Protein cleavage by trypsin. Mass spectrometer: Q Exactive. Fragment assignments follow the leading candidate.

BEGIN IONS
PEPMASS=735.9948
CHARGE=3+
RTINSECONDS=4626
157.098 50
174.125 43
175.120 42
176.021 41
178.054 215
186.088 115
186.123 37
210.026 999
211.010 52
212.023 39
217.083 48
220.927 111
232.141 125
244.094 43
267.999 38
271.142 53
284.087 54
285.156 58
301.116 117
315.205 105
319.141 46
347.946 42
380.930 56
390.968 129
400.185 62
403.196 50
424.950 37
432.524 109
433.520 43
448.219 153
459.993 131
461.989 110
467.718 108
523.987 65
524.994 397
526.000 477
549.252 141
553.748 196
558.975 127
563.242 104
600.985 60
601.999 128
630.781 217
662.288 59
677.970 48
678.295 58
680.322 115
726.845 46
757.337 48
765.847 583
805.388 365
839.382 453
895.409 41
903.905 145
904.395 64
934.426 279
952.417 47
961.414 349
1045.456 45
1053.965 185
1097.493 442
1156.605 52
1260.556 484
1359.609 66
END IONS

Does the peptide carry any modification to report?
No, none to report.

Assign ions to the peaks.
157.098 b2, 175.120 y1, 186.088 internal GQ, 186.123 internal GK, 217.083 internal SE, 232.141 y2, 244.094 internal QD, 271.142 internal GNV, 285.156 b3, 301.116 internal GQD, 319.141 internal FGN, 400.185 b4, 403.196 y8^2, 448.219 y4, 467.718 y9^2, 549.252 y10^2, 563.242 y5, 630.781 y11^2, 680.322 y12^2, 757.337 y14-NH3^2, 765.847 y14^2, 805.388 y8, 839.382 y15^2, 903.905 y16^2, 934.426 y9, 952.417 y17-H2O^2, 961.414 y17^2, 1045.456 y19-NH3^2, 1053.965 y19^2, 1097.493 y10, 1260.556 y11, 1359.609 y12

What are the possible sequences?
VGQDEFGNVYYEGGKDSEGR
Estimated probability: 99%

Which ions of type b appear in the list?
b2, b3 and b4.

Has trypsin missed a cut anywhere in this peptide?
missed=1; after K15.

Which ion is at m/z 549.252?
That peak, m/z 549.252, is y10^2: the last 10 residues (YEGGKDSEGR), charge 2+.